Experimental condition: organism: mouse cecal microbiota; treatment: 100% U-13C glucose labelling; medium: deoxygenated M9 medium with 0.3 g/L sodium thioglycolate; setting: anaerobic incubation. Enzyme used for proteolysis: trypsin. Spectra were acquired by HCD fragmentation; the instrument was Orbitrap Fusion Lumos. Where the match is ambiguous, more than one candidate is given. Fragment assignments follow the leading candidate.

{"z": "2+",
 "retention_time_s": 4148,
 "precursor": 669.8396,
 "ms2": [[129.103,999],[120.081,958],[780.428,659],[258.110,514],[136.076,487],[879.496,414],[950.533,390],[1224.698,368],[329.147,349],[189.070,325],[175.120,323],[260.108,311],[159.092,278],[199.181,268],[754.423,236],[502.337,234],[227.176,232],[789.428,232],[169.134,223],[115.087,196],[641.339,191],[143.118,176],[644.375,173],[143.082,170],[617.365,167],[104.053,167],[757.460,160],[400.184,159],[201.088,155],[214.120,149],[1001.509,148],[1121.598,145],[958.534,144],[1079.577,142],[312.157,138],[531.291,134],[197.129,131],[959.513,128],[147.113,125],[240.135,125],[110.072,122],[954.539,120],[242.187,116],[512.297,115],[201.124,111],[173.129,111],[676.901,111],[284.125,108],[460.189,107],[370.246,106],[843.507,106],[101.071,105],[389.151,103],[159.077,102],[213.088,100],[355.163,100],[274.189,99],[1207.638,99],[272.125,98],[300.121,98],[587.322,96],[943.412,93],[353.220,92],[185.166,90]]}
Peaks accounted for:
104.053 → immonium M
136.076 → immonium Y
175.120 → y1
189.070 → b2
258.110 → int(GAE)
260.108 → b3
272.125 → int(AEA)
329.147 → int(GAEA)
389.151 → b4
460.189 → b5
502.337 → y4
531.291 → y9-H2O++
617.365 → y5
780.428 → y6
879.496 → y7
950.533 → y8
1079.577 → y9
1207.638 → y11
Interpretation: MGAEAVYDLLTR (0.99)
Elemental formula: C58H95N15O19S
Explained intensity: 37%
Bond coverage: 9 of 11
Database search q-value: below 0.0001
Precursor neutral mass: 1337.665 Da
Stretches of unproven order: L9-T11
Probable second peptide in the scan: QKLPSDFSAVWSVKPVDFPVYDAQGNVVKK (5+), giving y1 147.113, b3 370.246, y8 843.507, y9 958.534, y10 1121.598